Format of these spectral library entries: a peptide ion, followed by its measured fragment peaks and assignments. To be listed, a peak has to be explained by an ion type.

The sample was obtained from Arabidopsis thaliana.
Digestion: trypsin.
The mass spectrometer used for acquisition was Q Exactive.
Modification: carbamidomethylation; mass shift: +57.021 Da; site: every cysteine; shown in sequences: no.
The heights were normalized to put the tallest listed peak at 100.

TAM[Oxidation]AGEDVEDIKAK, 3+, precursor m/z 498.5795
129.103/100 "y1-H2O"; 130.087/30 "y1-NH3"; 145.098/54 "a2";
147.114/43 "y1"; 155.082/12 "b2-H2O"; 173.092/25 "b2";
200.141/5 "y2-H2O"; 201.124/10 "y2-NH3"; 218.151/22 "y2";
302.098/8 "int GED"; 320.130/12 "b3"; 343.201/5 "y6-H2O++";
344.148/4 "int EDV"; 346.246/19 "y3"; 450.247/4 "y8-H2O++";
459.330/22 "y4"; 552.286/4 "y10++"; 574.361/34 "y5";
587.806/5 "y11++"; 628.261/10 "b7-CH4SO"; 685.389/13 "y6-H2O";
692.258/5 "b7"; 703.405/43 "y6"; 802.467/11 "y7";
917.494/12 "y8"; 1103.565/11 "y10"; 1174.602/4 "y11"
Chance of being right: 0.99

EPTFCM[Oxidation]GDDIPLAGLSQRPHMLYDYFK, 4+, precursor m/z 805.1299
120.082/68 "imm. F"; 129.103/53 "y1-H2O"; 130.087/25 "y1-NH3";
136.077/25 "imm. Y"; 147.114/42 "y1"; 199.109/14 "a2";
209.093/17 "b2-H2O"; 282.183/18 "int PLA"; 294.183/20 "y2";
310.142/11 "b3-H2O"; 435.119/11 "int M[Oxidation]GDD"; 457.245/23 "y3";
572.273/11 "y4"; 617.235/14 "b5-H2O"; 676.337/11 "y10-H2O++";
679.357/26 "y17+++"; 685.343/20 "y10++"; 735.333/10 "y5";
792.889/19 "y12++"; 793.392/21 "y12++ isotope"; 849.425/11 "y13++";
877.942/57 "y14++"; 913.462/94 "y15++"; 961.500/9 "y16-NH3++";
970.007/37 "y16++"; 1018.532/100 "y17++"; 1069.357/30 "b9";
1182.447/27 "b10"
Chance of being right: 0.99

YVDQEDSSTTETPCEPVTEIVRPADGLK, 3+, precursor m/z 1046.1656
129.104/3 "y1-H2O"; 130.087/7 "y1-NH3"; 136.077/61 "imm. Y";
147.113/13 "y1"; 213.088/3 "int TE-H2O"; 231.099/6 "int TE";
235.146/82 "a2"; 244.094/28 "int DQ"; 263.140/33 "b2";
317.220/52 "y3"; 332.146/5 "int TTE"; 343.164/4 "int VDQ";
373.137/18 "int DQE"; 378.168/16 "b3"; 387.135/34 "int PCE";
484.803/3 "y9++"; 506.230/10 "b4"; 583.256/3 "int PCEPV";
599.847/9 "y11++"; 600.339/27 "y6"; 607.273/2 "a5";
618.247/3 "b5-NH3"; 635.277/11 "b5"; 697.908/32 "y13++";
733.268/3 "b6-NH3"; 750.296/10 "b6"; 756.441/19 "y7";
762.423/6 "y14++"; 837.331/6 "b7"; 842.442/7 "y15++";
855.512/10 "y8"; 881.963/8 "y16-H2O++"; 890.973/100 "y16++";
932.977/3 "y17-NH3++"; 941.501/35 "y17++"; 968.607/14 "y9";
997.017/6 "y18-H2O++"; 997.502/7 "y18-NH3++"; 1006.018/11 "y18++";
1056.536/21 "y19++"; 1097.634/10 "y10"; 1107.063/19 "y20++";
1141.581/3 "y21-H2O++"; 1150.582/17 "y21++"; 1181.635/3 "y11-NH3";
1185.578/6 "y22-NH3++"; 1194.109/17 "y22++"; 1198.685/23 "y11";
1242.615/3 "y23-H2O++"; 1243.097/7 "y23-NH3++"; 1251.620/14 "y23++";
1307.127/6 "y24-H2O++"; 1316.122/7 "y24++"; 1316.628/14 "y24++ isotope";
1338.543/3 "b12-H2O"; 1371.644/6 "y25-NH3++"; 1376.795/3 "y13-H2O";
1394.810/73 "y13"; 1437.672/12 "y26++"; 1523.835/9 "y14";
1683.865/6 "y15"; 1763.901/3 "y16-NH3"; 1780.952/44 "y16";
1881.970/7 "y17"
Chance of being right: 0.99

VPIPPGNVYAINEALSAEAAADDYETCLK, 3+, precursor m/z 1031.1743
129.103/27 "y1-H2O"; 130.087/17 "y1-NH3"; 136.077/21 "imm. Y";
147.114/33 "y1"; 197.129/20 "b2"; 260.198/14 "y2";
288.120/15 "int SAE"; 299.174/16 "int AIN"; 310.214/33 "b3";
315.132/35 "int NEA"; 357.178/18 "int INE"; 359.159/13 "int SAEA";
420.230/42 "y3"; 428.215/13 "int AINE"; 521.279/59 "y4";
650.324/25 "y5"; 675.384/11 "b7"; 774.458/27 "b8";
813.389/37 "y6"; 928.415/30 "y7"; 937.522/31 "b9";
1008.559/86 "b10"; 1043.443/67 "y8"; 1114.474/80 "y9";
1121.644/100 "b11"; 1159.532/12 "y21++"; 1185.516/71 "y10";
1256.553/50 "y11"; 1364.730/13 "b13"; 1385.600/33 "y12";
1435.768/25 "b14"; 1456.638/17 "y13"; 1543.671/24 "y14";
1548.856/11 "b15"
Chance of being right: 0.98

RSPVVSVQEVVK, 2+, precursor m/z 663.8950
129.103/49 "y1-H2O"; 130.087/34 "y1-NH3"; 147.114/63 "y1";
169.099/2 "int VS-H2O"; 171.150/6 "int VV-CO"; 185.093/6 "int SP";
187.109/5 "int VS"; 199.146/6 "int VV"; 228.172/5 "y2-H2O";
244.142/6 "b2"; 246.183/48 "y2"; 258.110/22 "int QE";
304.682/6 "b6-H2O++"; 315.167/6 "int SVQ"; 345.251/16 "y3";
354.215/23 "b7-H2O++"; 357.177/9 "int VQE"; 363.221/12 "b7++";
427.249/14 "b8++"; 440.265/8 "b4"; 444.213/6 "int SVQE";
474.297/3 "y4"; 491.773/36 "b9++"; 539.333/25 "b5";
602.353/5 "y5"; 608.356/9 "b6-H2O"; 626.368/19 "b6";
654.889/6 "precursor-H2O++"; 655.386/14 "precursor-NH3++"; 697.440/8 "a7";
725.435/40 "b7"; 788.451/7 "y7"; 853.495/29 "b8";
887.532/5 "y8"; 954.538/16 "a9"; 965.513/5 "b9-NH3";
982.537/100 "b9"; 1053.606/17 "a10"; 1064.569/3 "b10-NH3";
1081.609/57 "b10"; 1152.680/20 "y11-H2O"; 1170.674/6 "y11";
1180.678/35 "b11"
Chance of being right: 0.99